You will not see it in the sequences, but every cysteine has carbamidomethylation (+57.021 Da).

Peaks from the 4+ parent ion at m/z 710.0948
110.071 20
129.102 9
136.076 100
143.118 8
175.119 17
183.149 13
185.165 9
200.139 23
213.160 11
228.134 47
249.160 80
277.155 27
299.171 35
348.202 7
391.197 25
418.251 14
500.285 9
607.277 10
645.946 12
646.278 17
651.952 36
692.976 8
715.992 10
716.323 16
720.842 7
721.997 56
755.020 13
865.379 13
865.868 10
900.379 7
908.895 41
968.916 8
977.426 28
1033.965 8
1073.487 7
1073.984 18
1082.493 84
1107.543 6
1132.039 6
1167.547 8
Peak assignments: 110.071 [H immonium] | 136.076 [Y immonium] | 175.119 [y_1] | 200.139 [LN-CO internal] | 228.134 [LN internal] | 249.160 [a_2] | 277.155 [b_2] | 299.171 [NLA internal] | 348.202 [PIH internal] | 391.197 [b_3] | 418.251 [y_3] | 607.277 [y_10++] | 651.952 [y_16+++] | 720.842 [y_12++] | 721.997 [y_18+++] | 755.020 [y_19+++] | 865.379 [y_14++] | 900.379 [y_15-NH3++] | 908.895 [y_15++] | 968.916 [y_16-NH3++] | 977.426 [y_16++] | 1033.965 [y_17++] | 1073.487 [y_18-H2O++] | 1073.984 [y_18-NH3++] | 1082.493 [y_18++] | 1167.547 [y_20++]
Proposed peptide: YLNLAVPIHSCEVQPTHCGQDSRR
Est. probability: 99%
Mods: only the fixed ones
Molecular formula: C119H189N39O38S2
Intensity explained: 84%
Bonds covered: 13 of 23

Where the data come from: Fragment ions were generated by HCD. Sample: chemically synthesised peptides.